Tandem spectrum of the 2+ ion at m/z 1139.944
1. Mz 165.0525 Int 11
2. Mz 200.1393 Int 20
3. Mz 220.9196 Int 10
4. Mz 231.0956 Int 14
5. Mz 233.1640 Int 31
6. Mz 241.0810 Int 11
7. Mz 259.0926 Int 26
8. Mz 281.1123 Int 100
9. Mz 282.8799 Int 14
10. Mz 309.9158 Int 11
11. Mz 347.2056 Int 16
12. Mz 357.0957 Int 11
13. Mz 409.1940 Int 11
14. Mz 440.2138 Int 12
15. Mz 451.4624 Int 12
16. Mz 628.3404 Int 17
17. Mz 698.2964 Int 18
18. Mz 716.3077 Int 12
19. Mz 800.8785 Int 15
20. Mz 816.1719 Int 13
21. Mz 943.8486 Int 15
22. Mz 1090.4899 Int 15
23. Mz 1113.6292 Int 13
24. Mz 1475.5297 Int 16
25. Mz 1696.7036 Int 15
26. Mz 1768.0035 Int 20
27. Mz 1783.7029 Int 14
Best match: EEAKEESEESDDDMGFGLFD 60%
Precursor neutral mass: 2277.873 Da
Fragment annotation:
1. Mz 165.0525 Int 11 [unassigned]
2. Mz 200.1393 Int 20 [int AK]
3. Mz 220.9196 Int 10 [unassigned]
4. Mz 231.0956 Int 14 [a2]
5. Mz 233.1640 Int 31 [unassigned]
6. Mz 241.0810 Int 11 [b2-H2O]
7. Mz 259.0926 Int 26 [b2]
8. Mz 281.1123 Int 100 [y2]
9. Mz 282.8799 Int 14 [unassigned]
10. Mz 309.9158 Int 11 [unassigned]
11. Mz 347.2056 Int 16 [unassigned]
12. Mz 357.0957 Int 11 [unassigned]
13. Mz 409.1940 Int 11 [unassigned]
14. Mz 440.2138 Int 12 [b4-H2O]
15. Mz 451.4624 Int 12 [unassigned]
16. Mz 628.3404 Int 17 [unassigned]
17. Mz 698.2964 Int 18 [b6-H2O]
18. Mz 716.3077 Int 12 [b6]
19. Mz 800.8785 Int 15 [unassigned]
20. Mz 816.1719 Int 13 [unassigned]
21. Mz 943.8486 Int 15 [unassigned]
22. Mz 1090.4899 Int 15 [unassigned]
23. Mz 1113.6292 Int 13 [unassigned]
24. Mz 1475.5297 Int 16 [b13-H2O]
25. Mz 1696.7036 Int 15 [unassigned]
26. Mz 1768.0035 Int 20 [unassigned]
27. Mz 1783.7029 Int 14 [unassigned]

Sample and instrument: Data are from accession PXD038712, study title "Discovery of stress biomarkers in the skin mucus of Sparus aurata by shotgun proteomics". The sample derives from Sparus aurata. Digested with trypsin. Spectra were acquired on Q Exactive.